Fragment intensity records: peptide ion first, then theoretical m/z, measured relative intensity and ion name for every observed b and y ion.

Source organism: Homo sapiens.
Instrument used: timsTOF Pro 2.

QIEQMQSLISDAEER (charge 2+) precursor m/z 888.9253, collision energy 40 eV
371.193:100% = b3 | 619.268:47% = y5 | 630.292:36% = b5 | 706.300:45% = y6 | 758.350:50% = b6 | 819.384:50% = y7 | 932.468:30% = y8 | 958.466:8% = b8
1019.500:71% = y9 | 1147.559:44% = y10 | 1278.599:20% = y11 | 1535.701:25% = y13

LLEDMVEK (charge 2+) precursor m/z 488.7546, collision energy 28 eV
356.218:17% = b3 | 375.224:15% = y3 | 506.264:21% = y4 | 621.291:34% = y5 | 750.334:100% = y6 | 863.418:26% = y7

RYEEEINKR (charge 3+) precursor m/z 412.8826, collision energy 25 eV
265.674:61% = y4^2 | 303.214:31% = y2 | 320.172:20% = b2 | 417.257:71% = y3 | 449.214:41% = b3 | 530.341:100% = y4 | 578.257:61% = b4 | 659.383:45% = y5
707.299:97% = b5 | 788.426:17% = y6 | 820.384:15% = b6 | 934.427:17% = b7 | 1080.532:35% = y8

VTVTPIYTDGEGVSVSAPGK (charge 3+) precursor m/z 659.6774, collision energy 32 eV
300.192:69% = b3 | 301.187:49% = y3 | 459.256:43% = y5 | 498.292:81% = b5 | 551.772:91% = y12^2 | 558.325:100% = y6 | 645.357:38% = y7 | 683.828:72% = y14^2
774.440:74% = b7 | 788.896:88% = y16^2 | 801.446:91% = y9 | 1203.585:16% = y13 | 1366.649:86% = y14